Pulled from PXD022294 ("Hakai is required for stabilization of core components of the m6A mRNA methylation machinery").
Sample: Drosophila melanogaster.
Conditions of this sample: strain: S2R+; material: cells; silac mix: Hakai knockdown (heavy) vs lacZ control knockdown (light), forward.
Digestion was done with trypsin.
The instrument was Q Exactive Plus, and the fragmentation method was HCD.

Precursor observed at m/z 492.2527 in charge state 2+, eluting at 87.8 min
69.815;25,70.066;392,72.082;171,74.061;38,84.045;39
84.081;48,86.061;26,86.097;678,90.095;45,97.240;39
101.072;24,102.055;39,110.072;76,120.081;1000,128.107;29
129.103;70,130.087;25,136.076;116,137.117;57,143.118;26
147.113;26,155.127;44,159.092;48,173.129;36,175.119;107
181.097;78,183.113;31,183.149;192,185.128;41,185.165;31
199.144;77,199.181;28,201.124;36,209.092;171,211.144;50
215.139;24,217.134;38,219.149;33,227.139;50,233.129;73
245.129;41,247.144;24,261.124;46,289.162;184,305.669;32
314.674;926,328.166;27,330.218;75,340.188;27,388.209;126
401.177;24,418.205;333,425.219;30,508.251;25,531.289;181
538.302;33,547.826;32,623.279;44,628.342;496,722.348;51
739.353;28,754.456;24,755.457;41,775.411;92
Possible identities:
1. [-17.0265]-QPFPIENR | confident, 99%
Modified residues: cyclisation to pyroglutamate on the N-terminus
Formula: C45H66N12O13
Matched intensity: 74%
Annotated peaks: F immonium (120.081) | y5(2+) (314.674) | L/I immonium (86.097) | y5 (628.342) | P immonium (70.066) | y3 (418.205) | int PI-CO (183.149) | y2 (289.162) | y4 (531.289) | b2 (209.092) | y6(2+) (388.209) | y1 (175.119) | y6 (775.411) | a2 (181.097) | int PI (211.144) | int PF (245.129) | a1 (84.045) | E immonium (102.055) | int PF-CO (217.134) | y5-H2O(2+) (305.669) | int PIE (340.188) | a3 (328.166) | Q immonium (101.072) | y3-NH3 (401.177)